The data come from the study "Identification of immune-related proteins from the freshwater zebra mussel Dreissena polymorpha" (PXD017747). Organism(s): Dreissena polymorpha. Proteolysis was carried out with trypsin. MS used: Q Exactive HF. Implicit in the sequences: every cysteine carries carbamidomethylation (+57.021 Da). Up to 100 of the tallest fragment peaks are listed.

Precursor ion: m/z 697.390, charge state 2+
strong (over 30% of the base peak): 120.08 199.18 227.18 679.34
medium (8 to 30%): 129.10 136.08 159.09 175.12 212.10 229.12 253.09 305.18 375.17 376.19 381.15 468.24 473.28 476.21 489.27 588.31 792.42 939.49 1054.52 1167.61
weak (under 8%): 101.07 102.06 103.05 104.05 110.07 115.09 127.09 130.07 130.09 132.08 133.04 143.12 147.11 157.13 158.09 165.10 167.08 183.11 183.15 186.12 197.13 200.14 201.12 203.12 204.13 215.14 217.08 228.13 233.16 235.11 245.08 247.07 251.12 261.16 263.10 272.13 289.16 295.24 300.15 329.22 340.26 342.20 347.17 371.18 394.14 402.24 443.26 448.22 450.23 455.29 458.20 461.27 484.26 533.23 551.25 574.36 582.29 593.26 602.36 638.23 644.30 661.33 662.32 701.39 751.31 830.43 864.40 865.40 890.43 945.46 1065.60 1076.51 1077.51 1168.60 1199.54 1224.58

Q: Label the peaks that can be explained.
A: [(120.08, "imm(F)"), (129.10, "y(1)-H2O"), (130.09, "y(1)-NH3"), (136.08, "imm(Y)"), (147.11, "y(1)"), (186.12, "y(2)-H2O"), (199.18, "a(2)"), (201.12, "internal LD-CO"), (204.13, "y(2)"), (212.10, "internal PN"), (227.18, "b(2)"), (229.12, "internal LD"), (233.16, "internal FI-CO"), (235.11, "internal DF-CO"), (261.16, "internal FI"), (263.10, "internal DF"), (305.18, "y(3)"), (340.26, "b(3)"), (342.20, "internal ILD"), (375.17, "internal PNY"), (376.19, "internal LDF"), (450.23, "y(4)-H2O"), (455.29, "b(4)"), (468.24, "y(4)"), (476.21, "internal PNYT"), (489.27, "internal ILDF"), (574.36, "a(5)"), (582.29, "y(5)"), (602.36, "b(5)"), (661.33, "y(6)-H2O"), (662.32, "y(6)-NH3"), (679.34, "y(6)"), (792.42, "y(7)"), (939.49, "y(8)"), (1054.52, "y(9)"), (1167.61, "y(10)")]

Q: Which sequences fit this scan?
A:
- LILDFIPNYTGK [99%]